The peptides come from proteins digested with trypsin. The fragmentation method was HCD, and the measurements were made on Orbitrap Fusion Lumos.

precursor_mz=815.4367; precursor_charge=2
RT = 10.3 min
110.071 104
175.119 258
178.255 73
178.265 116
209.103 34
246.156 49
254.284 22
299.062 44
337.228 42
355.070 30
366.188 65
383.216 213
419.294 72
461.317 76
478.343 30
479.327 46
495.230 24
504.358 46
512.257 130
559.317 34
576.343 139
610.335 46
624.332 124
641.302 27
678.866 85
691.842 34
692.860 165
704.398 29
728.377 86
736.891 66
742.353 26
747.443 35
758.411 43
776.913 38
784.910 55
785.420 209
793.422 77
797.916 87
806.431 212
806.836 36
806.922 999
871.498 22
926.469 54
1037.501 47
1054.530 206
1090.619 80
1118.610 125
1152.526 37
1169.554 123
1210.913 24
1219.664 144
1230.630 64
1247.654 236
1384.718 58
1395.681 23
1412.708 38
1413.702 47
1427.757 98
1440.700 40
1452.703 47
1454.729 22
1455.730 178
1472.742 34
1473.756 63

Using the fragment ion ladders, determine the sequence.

For the precursor at m/z 815.4367 in charge state 2+, the neutral mass is 1628.859 Da.

With water plus a proton (19.018) as the starting point, the y ladder from the C-terminus reads:
y1 175.119: +156.101 = R
y2 246.156: +71.037 = A
y3 383.216: +137.060 = H
y4 512.257: +129.041 = E
y5 641.302: +129.045 = E
y6 742.353: +101.051 = T
y8 926.469: +184.116 = tentatively A + L/I, order unknown
y9 1054.530: +128.061 = Q
y10 1169.554: +115.024 = D
Delta (MH+ - last y): 460.31 = R with the terminal +304.21

From a start of one proton (1.007), the b ions read from the N-terminal end:
b1 461.317: +460.310 = R with the terminal +304.21
b2 576.343: +115.026 = D
b3 704.398: +128.055 = Q
b? 1118.610: +414.212 = a gap that this step does not resolve
b? 1247.654: +129.044 = E
b? 1384.718: +137.064 = H
The last b ion falls 227.14 short of MH+ minus water, which corresponds to tentatively A + R, or L/I + N, or Q + V, order unknown

Partial sequence: [+304.2071]-RDQ[184.116 Da]TEEHAR.

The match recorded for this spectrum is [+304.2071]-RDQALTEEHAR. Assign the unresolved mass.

AL accounts for the 184.116 gap (calc. 184.121).
Its calculated mass is 1628.856 Da, and the precursor gives 1628.859.

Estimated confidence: 0.99
Peak annotations: 110.071 [imm. H] | 175.119 [y1] | 209.103 [int HA] | 246.156 [y2] | 366.188 [y3-NH3] | 383.216 [y3] | 461.317 [b1] | 495.230 [y4-NH3] | 512.257 [y4] | 559.317 [b2-NH3] | 576.343 [b2] | 624.332 [b8^2] | 641.302 [y5] | 692.860 [b9^2] | 704.398 [b3] | 728.377 [b10^2] | 742.353 [y6] | 758.411 [b4-NH3] | 806.431 [prec-H2O^2] | 806.922 [prec-NH3^2] | 871.498 [b5-NH3] | 926.469 [y8] | 1037.501 [y9-NH3] | 1054.530 [y9] | 1090.619 [a7] | 1118.610 [b7] | 1152.526 [y10-NH3] | 1169.554 [y10] | 1219.664 [a8] | 1230.630 [b8-NH3] | 1247.654 [b8] | 1384.718 [b9]